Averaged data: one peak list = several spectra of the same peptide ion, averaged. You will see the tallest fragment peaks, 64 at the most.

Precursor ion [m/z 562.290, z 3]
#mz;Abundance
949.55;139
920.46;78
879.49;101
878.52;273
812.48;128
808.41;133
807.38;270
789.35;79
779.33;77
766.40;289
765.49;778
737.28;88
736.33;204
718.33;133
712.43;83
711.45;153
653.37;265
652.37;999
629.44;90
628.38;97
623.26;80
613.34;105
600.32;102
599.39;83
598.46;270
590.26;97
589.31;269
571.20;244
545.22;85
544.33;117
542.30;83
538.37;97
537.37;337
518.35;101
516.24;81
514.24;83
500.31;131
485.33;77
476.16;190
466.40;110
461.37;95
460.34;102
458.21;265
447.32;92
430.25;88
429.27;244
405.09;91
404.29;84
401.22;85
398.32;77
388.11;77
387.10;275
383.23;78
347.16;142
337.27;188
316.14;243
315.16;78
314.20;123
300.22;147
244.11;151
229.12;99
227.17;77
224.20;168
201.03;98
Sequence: EC[Carbamidomethyl]DALFALLDAEL[Label:13C(6)]AK [firm]
Mods: carbamidomethylation on C2 and a heavy SILAC label on L13
Elemental formula: C68[13C]6H119N17O25S
Calculated mass: 1683.8485 Da
Bonds covered: 10 of 14
Protein's organism: Escherichia coli
Stretches of unproven order: E1-D3, L13-K15
Matched peaks: 337.27 [y3], 383.23 [y7++], 387.10 [b3-H2O], 388.11 [b3-H2O isotope], 404.29 [b7++], 405.09 [b3], 466.40 [y4], 476.16 [b4], 537.37 [y5], 538.37 [y5 isotope], 571.20 [b5-H2O], 589.31 [b5], 590.26 [b5 isotope], 652.37 [y6], 653.37 [y6 isotope], 718.33 [b6-H2O], 736.33 [b6], 737.28 [b6 isotope], 765.49 [y7], 766.40 [y7 isotope], 779.33 [a7], 789.35 [b7-H2O], 807.38 [b7], 808.41 [b7 isotope], 878.52 [y8], 879.49 [y8 isotope], 920.46 [b8], 949.55 [y9]

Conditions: Derived from Escherichia coli. Ions fragmented via HCD. Fragment m/z values are accurate only to about 0.5.